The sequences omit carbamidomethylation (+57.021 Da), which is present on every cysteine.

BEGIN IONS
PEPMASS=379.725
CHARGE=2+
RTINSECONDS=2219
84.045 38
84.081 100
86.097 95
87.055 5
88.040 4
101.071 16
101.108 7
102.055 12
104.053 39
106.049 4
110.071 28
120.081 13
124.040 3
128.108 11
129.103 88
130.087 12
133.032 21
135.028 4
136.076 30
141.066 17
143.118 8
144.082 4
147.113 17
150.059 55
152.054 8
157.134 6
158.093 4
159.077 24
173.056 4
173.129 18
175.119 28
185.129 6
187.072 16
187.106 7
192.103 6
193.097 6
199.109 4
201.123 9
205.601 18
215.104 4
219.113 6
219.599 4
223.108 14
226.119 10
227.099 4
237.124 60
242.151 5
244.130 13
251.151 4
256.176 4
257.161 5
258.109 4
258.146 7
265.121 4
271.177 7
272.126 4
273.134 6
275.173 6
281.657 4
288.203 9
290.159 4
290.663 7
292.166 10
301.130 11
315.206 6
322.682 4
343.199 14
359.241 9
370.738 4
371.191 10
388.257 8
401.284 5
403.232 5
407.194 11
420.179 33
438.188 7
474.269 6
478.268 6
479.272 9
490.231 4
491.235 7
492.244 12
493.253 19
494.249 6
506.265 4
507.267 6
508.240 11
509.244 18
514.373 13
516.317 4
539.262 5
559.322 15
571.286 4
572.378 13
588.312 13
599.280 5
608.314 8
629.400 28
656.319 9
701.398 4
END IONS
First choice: GEALLQK (leaning); GEAIIQK (doubtful)
I/L variants: identical fragment masses.
Observed mass: 757.435 Da
Assignments, assuming the first: 84.045 imm. E-H2O; 84.081 imm. K-NH3; 86.097 imm. L/I; 101.071 imm. Q; 101.108 imm. K; 102.055 imm. E; 129.103 y(1)-H2O; 130.087 y(1)-NH3; 147.113 y(1); 159.077 a(2); 187.072 b(2); 257.161 y(2)-H2O; 258.109 b(3); 258.146 y(2)-NH3; 275.173 y(2); 343.199 a(4); 371.191 b(4); 388.257 y(3); 572.378 y(5)
Looks chimeric with: HYHINDALR [z=3] - 175.119 y(1); 288.203 y(2); 301.130 b(2); 359.241 y(3); 438.188 b(3); 474.269 y(4); 588.312 y(5); 701.398 y(6)

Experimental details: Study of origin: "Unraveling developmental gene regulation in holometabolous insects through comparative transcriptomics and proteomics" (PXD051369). Sample from Bombyx mori. Protease for the digest: trypsin. For these measurements the instrument was Orbitrap Exploris 480 and fragmentation was done by HCD.